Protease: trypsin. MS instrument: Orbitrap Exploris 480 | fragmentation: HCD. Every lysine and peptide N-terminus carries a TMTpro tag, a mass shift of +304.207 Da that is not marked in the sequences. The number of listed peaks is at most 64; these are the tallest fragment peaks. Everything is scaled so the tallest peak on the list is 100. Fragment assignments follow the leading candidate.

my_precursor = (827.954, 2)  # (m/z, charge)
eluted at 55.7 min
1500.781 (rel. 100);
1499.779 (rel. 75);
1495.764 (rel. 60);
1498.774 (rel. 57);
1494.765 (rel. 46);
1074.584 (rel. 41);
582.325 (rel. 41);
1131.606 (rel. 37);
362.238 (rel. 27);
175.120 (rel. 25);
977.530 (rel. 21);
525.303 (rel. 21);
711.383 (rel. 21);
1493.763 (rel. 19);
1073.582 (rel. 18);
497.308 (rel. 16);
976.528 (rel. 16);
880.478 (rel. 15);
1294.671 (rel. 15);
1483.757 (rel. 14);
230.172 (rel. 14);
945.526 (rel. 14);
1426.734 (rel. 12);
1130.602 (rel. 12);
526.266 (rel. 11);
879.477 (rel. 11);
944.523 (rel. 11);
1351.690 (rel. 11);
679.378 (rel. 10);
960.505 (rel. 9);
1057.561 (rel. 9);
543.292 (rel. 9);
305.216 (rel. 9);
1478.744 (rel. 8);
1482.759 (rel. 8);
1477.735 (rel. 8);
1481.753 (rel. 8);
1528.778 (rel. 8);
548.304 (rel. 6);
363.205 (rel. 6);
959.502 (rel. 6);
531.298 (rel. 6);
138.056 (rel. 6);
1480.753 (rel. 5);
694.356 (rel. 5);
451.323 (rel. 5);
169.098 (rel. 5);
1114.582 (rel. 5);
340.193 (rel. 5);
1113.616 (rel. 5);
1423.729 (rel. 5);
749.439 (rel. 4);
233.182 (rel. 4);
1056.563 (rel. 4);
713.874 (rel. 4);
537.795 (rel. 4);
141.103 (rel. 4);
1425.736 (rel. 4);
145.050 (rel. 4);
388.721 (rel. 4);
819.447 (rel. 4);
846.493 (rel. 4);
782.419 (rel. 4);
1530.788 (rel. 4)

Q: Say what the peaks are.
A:
175.120,y1
543.292,y5
711.383,y7
782.419,y8
879.477,y9
976.528,y10
1073.582,y11
1130.602,y12
362.238,b1
525.303,b2
582.325,b3
679.378,b4
944.523,b7
526.266,y5-NH3
694.356,y7-NH3
959.502,y10-NH3
1056.563,y11-NH3
497.308,a2
819.447,prec-NH3(2+)
363.205,internal PPPA
531.298,internal PPPAPA
305.216,whole tag

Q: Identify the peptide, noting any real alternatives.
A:
* GYGPPPAPAPAAER | 0.99

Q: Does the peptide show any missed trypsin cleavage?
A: There are none.

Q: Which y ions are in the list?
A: y1, y5, y7, y8, y9, y10, y11 and y12.

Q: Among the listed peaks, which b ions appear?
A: b1, b2, b3, b4 and b7.

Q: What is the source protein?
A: Microtubule cross-linking factor 2 (Mtcl2, E1U8D0), residues 12 to 25.